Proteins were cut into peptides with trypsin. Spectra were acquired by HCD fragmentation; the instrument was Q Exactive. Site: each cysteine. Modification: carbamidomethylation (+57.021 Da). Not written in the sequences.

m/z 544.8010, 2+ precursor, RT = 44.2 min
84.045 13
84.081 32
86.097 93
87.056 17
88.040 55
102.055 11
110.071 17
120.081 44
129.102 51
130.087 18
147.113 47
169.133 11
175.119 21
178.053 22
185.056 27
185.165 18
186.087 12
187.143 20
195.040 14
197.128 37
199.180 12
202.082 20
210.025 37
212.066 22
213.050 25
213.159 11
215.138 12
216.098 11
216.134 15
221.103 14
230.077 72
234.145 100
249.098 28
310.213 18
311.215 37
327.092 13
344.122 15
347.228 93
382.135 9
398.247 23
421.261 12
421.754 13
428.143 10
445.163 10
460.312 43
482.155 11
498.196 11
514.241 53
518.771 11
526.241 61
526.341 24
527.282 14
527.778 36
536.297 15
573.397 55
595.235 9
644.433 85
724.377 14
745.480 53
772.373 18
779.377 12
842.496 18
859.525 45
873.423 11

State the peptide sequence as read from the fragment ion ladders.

Precursor record: m/z 544.8010 | charge 2+ | neutral mass 1087.587 Da.

Here is the y series, read from the C-terminus and starting from water plus a proton (19.018):
y1 147.113: +128.095 = K
y2 234.145: +87.032 = S
y3 347.228: +113.083 = L/I
y4 460.312: +113.084 = L/I
y5 573.397: +113.085 = L/I
y6 644.433: +71.036 = A
y7 745.480: +101.047 = T
y8 859.525: +114.045 = N
Taking the last y ion from MH+ leaves 229.07 = tentatively D + N, order unknown

Take a proton (1.007) as the start and read the b series from the N-terminus:
b2 230.077: +229.070 = tentatively D + N, order unknown
b3 344.122: +114.045 = N
b4 445.163: +101.041 = T

Reading, N- to C-terminus: [gap 229.070]NTALLLSK (unresolved stretches are given as masses). L is written for L/I.

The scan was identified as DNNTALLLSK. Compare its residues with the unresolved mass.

229.070 Da is DN, whose residues add up to 229.070.
The peptide's calculated mass is 1087.587 Da.

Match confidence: secure, 99%
What each peak is: {"y1": 147.113, "y2": 234.145, "y3": 347.228, "y4": 460.312, "y5": 573.397, "y6": 644.433, "y7": 745.480, "y8": 859.525, "b2": 230.077, "b3": 344.122, "b4": 445.163, "y1-H2O": 129.102, "y1-NH3": 130.087, "y2-H2O": 216.134, "y8-NH3": 842.496, "y8-H2O^2": 421.261, "y8-NH3^2": 421.754, "b2-H2O": 212.066, "b2-NH3": 213.050, "b3-NH3": 327.092, "b4-NH3": 428.143, "b5-H2O": 498.196, "a1": 88.040, "a2": 202.082, "int(NT)": 216.098, "Imm-K-NH3": 84.081, "Imm-L/I": 86.097, "Imm-N": 87.056}